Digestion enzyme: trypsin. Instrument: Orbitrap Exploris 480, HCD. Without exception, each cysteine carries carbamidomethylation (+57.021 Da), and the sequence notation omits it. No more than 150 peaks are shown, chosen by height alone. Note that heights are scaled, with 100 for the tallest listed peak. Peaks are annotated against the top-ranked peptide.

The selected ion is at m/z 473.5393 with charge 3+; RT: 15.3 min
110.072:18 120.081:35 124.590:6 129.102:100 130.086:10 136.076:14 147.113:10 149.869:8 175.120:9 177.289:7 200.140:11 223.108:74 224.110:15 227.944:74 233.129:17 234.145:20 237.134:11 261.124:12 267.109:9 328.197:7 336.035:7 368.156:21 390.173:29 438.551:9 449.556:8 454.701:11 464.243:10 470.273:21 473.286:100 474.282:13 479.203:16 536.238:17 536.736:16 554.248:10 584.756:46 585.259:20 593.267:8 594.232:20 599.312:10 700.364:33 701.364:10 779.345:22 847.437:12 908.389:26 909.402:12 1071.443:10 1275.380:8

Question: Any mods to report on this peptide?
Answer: No.

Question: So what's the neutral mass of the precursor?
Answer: 1417.596 Da = 3 × (m/z − 1.00728).

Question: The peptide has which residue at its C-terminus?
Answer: R, that is, arginine.

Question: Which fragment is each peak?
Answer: imm Y 136.076, y1 175.120, a2 223.108, a2 iso1 224.110, y7 2+ 390.173, y8 2+ 454.701, y4 479.203, y9 2+ 536.238, y9 2+ iso1 536.736, y10 2+ 584.756, y10 2+ iso1 585.259, y5 594.232, y7 779.345, y8 908.389, y9 1071.443

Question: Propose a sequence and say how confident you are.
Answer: SYPYEGKDGSCR, probability 99%

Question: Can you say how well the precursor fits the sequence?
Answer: The theoretical value, m/z 473.5384, yields a relative error of +2.0 ppm.

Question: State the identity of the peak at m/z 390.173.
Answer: You are looking at y7 2+ at m/z 390.173, which corresponds to the last 7 residues (GKDGSCR), charge 2+.